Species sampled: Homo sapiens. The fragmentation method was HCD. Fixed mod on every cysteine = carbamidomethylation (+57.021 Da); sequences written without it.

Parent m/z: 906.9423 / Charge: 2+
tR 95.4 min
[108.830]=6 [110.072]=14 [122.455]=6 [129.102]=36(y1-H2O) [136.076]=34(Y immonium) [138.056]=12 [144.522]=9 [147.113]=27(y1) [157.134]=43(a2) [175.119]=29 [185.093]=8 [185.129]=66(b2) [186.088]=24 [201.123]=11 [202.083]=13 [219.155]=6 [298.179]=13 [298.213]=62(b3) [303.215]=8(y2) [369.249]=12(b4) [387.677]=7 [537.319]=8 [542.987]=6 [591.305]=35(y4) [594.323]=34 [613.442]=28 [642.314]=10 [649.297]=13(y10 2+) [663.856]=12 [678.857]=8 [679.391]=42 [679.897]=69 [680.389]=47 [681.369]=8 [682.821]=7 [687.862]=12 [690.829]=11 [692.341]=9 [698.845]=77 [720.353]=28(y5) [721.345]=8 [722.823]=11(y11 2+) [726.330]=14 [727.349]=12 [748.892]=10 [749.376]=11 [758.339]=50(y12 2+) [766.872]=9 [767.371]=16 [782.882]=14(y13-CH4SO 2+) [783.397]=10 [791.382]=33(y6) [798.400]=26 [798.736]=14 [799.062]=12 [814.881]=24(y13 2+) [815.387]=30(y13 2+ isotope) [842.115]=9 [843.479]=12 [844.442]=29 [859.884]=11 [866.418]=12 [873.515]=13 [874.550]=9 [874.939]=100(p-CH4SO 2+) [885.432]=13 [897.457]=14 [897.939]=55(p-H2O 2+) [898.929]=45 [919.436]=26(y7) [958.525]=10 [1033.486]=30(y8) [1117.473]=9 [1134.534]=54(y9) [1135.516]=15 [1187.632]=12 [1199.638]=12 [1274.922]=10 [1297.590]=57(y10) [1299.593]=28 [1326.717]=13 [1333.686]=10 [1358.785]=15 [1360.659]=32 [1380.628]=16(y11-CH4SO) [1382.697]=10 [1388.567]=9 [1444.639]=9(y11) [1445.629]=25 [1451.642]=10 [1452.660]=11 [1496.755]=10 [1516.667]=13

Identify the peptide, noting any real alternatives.
1. ALLAM[+15.9949]YTNQAEQCRK	confident, 99%

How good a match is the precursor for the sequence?
Calculated m/z 906.9402 implies an error of +2.3 ppm.

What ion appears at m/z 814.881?
m/z 814.881 represents y13 2+, namely the last 13 residues (LAMYTNQAEQCRK), charge 2+.

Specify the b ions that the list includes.
b2, b3 and b4.

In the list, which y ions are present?
y1, y2, y4, y5, y6, y7, y8, y9, y10, y11, y12 and y13.